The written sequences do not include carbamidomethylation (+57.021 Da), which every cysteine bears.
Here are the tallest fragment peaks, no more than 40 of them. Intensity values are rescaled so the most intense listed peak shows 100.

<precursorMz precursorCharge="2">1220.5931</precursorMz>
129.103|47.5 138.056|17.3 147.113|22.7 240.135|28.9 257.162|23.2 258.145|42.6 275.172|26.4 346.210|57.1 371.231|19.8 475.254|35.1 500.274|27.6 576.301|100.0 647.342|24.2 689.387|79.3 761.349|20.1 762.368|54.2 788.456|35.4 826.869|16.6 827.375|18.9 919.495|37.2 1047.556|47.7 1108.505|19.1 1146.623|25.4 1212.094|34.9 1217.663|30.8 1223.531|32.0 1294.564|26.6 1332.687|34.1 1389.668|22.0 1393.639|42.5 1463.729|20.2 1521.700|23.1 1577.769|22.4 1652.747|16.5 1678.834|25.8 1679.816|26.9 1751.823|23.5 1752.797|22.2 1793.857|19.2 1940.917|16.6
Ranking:
* KELEFDTNMDAVQMVITEAQK, probability 99%
Molecular formula: C104H170N26O37S2; Theoretical neutral mass: 2439.1662 Da; Cleavages seen: 19 of 20; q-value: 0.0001; Source protein: Laminin subunit gamma-2 (LAMC2, Q13753); Measured neutral mass: 2439.172 Da; Residues the ladder does not order: K1-E2
Ion assignments:
147.113	y1
275.172	y2
346.210	y3
475.254	y4
576.301	y5
689.387	y6
788.456	y7
919.495	y8
1047.556	y9
1146.623	y10
1217.663	y11
1332.687	y12
1463.729	y13
1577.769	y14
1678.834	y15
1793.857	y16
1940.917	y17
258.145	b2
371.231	b3
500.274	b4
647.342	b5
762.368	b6
1108.505	b9
1223.531	b10
1294.564	b11
1393.639	b12
1521.700	b13
761.349	b13^2
1652.747	b14
826.869	b14^2
129.103	y1-H2O
257.162	y2-H2O
240.135	b2-H2O
1212.094	parent-NH3^2
827.375	b14^2+i

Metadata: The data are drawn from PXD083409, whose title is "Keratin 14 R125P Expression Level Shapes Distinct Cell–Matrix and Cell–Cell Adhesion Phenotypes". Organism(s): Homo sapiens. Sample details: material: integrin adhesion complexes from keratinocytes; time: 72 h culture; extract: DTBP-crosslinked integrin adhesion complex isolation, in-gel trypsin digestion. The proteins were cleaved with trypsin. MS/MS acquired on Q Exactive HF.